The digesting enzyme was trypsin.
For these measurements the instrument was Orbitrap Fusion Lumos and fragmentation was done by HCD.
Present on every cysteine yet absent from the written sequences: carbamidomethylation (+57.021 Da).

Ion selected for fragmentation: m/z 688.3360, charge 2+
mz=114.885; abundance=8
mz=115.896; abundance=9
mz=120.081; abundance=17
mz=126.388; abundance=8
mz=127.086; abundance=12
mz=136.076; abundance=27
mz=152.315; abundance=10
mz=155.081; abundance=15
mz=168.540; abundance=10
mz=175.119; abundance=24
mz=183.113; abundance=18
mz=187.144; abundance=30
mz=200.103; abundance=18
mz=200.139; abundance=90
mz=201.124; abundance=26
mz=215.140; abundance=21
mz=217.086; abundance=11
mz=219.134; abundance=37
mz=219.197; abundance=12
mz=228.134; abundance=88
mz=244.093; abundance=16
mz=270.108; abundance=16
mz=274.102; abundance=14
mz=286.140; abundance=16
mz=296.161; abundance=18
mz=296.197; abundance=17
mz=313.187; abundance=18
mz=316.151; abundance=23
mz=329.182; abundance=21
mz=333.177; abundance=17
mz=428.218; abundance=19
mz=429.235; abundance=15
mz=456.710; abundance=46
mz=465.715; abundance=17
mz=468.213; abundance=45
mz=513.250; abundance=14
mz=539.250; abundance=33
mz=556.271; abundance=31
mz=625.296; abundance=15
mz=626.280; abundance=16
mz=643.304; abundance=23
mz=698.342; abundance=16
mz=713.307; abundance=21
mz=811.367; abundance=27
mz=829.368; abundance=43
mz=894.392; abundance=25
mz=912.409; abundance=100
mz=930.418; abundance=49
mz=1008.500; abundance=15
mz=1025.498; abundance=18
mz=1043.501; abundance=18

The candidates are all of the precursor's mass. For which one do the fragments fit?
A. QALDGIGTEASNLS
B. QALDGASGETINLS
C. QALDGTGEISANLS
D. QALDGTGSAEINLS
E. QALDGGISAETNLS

Final answer: B, QALDGASGETINLS.

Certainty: 99%
Annotated peaks: 219.134 y2, 333.177 y3, 200.103 b2, 313.187 b3, 428.218 b4, 556.271 b6, 643.304 b7, 829.368 b9, 930.418 b10, 1043.501 b11, 201.124 y2-H2O, 316.151 y3-NH3, 429.235 y4-NH3, 296.161 b3-NH3, 468.213 b5-NH3, 539.250 b6-NH3, 625.296 b7-H2O, 626.280 b7-NH3, 912.409 b10-H2O, 1025.498 b11-H2O, 187.144 internal TI-CO, 200.139 internal IN-CO, 215.140 internal TI, 228.134 internal IN, 244.093 internal DGA, 274.102 internal SGE, 286.140 internal LDG, 329.182 internal TIN